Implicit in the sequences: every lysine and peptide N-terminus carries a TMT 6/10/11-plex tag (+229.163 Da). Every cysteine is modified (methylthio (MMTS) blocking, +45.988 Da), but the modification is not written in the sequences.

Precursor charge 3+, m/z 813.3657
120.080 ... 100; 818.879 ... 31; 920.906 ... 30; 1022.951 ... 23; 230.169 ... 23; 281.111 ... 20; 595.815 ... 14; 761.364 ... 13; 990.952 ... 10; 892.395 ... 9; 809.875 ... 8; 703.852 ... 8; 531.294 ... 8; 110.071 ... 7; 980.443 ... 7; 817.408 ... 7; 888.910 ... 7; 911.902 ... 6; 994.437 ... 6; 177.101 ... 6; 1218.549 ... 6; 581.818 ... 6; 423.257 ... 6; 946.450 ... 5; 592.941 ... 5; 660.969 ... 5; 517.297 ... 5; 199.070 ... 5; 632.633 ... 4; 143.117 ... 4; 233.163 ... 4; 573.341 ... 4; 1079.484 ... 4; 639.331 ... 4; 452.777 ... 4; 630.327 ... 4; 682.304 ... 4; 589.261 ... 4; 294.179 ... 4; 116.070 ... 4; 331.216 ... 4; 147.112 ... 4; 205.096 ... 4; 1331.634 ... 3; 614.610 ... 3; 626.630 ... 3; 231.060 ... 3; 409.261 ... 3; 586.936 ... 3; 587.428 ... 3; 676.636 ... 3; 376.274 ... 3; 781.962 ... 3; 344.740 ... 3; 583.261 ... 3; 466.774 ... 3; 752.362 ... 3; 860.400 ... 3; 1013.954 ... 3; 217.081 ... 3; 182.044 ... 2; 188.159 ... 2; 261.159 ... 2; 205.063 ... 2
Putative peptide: KEESEESEDDM(+15.99)GFGLFD
Reliability: uncertain
Could also be: KEESEESDEDM(+15.99)GFGLFD (uncertain)
More than one peptide fits the precursor and some of the fragments.
Ions assigned, taking the likeliest candidate: {"imm. F": 120.080, "internal-GF-CO": 177.101, "internal-ES-H2O": 199.070, "internal-M(+15.99)G": 205.063, "internal-GF": 205.096, "internal-ES": 217.081, "intact tag": 230.169, "internal-DD": 231.060, "internal-LF-CO": 233.163, "internal-LF": 261.159, "y2": 281.111, "b3^2": 423.257, "b4^2": 466.774, "b5^2": 531.294, "b1": 587.428, "b6^2": 595.815, "b7-H2O^2": 630.327, "b7^2": 639.331, "b8^2": 703.852, "b9-H2O^2": 752.362, "b9^2": 761.364, "b10-H2O^2": 809.875, "b10^2": 818.879, "b11^2": 892.395, "b12-H2O^2": 911.902, "b12^2": 920.906, "b13^2": 994.437, "b14-H2O^2": 1013.954, "b14^2": 1022.951, "b15^2": 1079.484}

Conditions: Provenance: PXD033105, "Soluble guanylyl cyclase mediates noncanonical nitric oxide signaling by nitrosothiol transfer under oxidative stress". Organisms in this study: Mus musculus and Rattus norvegicus. Protease: trypsin. Source instrument: Q Exactive HF.